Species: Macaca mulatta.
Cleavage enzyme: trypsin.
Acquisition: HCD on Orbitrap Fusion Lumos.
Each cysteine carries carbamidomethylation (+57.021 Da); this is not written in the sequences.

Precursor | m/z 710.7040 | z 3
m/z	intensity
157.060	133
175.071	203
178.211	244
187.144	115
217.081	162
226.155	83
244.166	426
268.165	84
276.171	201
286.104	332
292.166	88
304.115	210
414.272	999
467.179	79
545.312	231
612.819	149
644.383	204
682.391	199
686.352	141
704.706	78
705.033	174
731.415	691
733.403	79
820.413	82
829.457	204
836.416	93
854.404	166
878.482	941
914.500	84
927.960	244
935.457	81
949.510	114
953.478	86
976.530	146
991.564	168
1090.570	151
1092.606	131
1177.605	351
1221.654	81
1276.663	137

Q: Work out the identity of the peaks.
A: 414.272 (y4) | 545.312 (y5 +M) | 644.383 (y6 +V) | 731.415 (y7 +S) | 878.482 (y8 +F) | 991.564 (y9 +L) | 1092.606 (y10 +T) | 1221.654 (y11 +E) | 175.071 (b2 +SS) | 304.115 (b3 +E) | 467.179 (b4 +Y) | 157.060 (b2-H2O) | 286.104 (b3-H2O) | 704.706 (parent-H2O^3+) | 705.033 (parent-NH3^3+) | 217.081 (internal-SE) | 268.165 (internal-PGL) | 292.166 (internal-YK)

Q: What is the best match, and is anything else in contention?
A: SSEYKWKETLFSVMPGLK
Match confidence: secure, 99%
Likely also present: FKSEFSQVSNFFTHSLPK, charge 3, m/z 710.70; its peaks: 244.166 (y2) | 276.171 (b2) | 682.391 (y6) | 829.457 (y7) | 854.404 (b7) | 953.478 (b8) | 976.530 (y8) | 1090.570 (y9) | 1177.605 (y10) | 1276.663 (y11)